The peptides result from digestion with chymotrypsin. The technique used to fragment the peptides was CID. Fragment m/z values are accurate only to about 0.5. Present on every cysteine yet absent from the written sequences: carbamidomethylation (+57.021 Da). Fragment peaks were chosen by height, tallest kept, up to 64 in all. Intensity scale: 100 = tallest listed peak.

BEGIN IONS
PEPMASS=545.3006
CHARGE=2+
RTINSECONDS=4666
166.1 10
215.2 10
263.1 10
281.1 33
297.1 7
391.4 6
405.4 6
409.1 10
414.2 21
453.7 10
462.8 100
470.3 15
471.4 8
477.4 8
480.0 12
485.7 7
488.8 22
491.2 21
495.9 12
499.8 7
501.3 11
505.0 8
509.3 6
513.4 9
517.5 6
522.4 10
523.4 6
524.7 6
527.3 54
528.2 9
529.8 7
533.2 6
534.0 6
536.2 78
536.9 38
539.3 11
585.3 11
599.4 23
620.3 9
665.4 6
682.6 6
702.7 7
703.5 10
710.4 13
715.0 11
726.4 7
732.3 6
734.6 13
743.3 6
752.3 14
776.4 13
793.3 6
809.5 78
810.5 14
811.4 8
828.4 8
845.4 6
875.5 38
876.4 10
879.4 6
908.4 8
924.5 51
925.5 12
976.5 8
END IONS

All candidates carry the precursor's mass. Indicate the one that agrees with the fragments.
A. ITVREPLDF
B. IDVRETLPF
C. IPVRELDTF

A, ITVREPLDF.

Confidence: firm
Labelled peaks: y1 (166.1) | b2 (215.2) | y2-H2O (263.1) | y2 (281.1) | b8(2+) (462.8) | b4 (470.3) | y8(2+) (488.8) | y4 (491.2) | p-H2O(2+) (536.2) | b5 (599.4) | y5 (620.3) | y6 (776.4) | b7 (809.5) | b7 iso1 (810.5) | y7 (875.5) | y7 iso1 (876.4) | b8 (924.5) | b8 iso1 (925.5) | y8 (976.5)